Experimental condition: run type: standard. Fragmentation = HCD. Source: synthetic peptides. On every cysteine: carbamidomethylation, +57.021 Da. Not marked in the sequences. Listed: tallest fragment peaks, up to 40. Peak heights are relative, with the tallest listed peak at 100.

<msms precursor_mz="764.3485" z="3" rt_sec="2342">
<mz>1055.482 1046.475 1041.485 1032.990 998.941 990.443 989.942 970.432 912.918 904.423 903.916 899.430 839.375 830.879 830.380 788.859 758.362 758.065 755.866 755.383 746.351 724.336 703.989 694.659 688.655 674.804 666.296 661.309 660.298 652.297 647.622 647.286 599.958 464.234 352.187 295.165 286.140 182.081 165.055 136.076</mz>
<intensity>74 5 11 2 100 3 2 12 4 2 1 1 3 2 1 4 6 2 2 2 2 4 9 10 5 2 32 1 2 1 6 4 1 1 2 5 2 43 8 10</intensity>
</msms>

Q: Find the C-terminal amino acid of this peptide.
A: Y (tyrosine).

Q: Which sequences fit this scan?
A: DSICRAWGQHHVETFDGLY
How sure: 0.99

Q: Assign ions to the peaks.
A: 998.941 b17^2, 1055.482 b18^2, 182.081 y1, 666.296 b11-NH3^2, 970.432 b16^2, 136.076 imm. Y, 295.165 y2, 1046.475 b18-H2O^2, 912.918 b15^2, 788.859 b13^2, 724.336 b12^2, 839.375 b14^2, 990.443 b17-H2O^2 isotope, 904.423 b15-H2O^2 isotope, 830.879 y14^2 isotope, 989.942 b17-H2O^2, 674.804 b11^2, 352.187 y3, 286.140 int. DGL, 903.916 b15-H2O^2, 830.380 y14^2, 899.430 y15-H2O^2

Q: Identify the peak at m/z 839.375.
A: The peak at m/z 839.375 comes from b14^2, that is, the first 14 residues (DSICRAWGQHHVET), charge 2+.

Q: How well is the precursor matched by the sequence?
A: Theory gives m/z 764.3481; the error is then +0.5 ppm.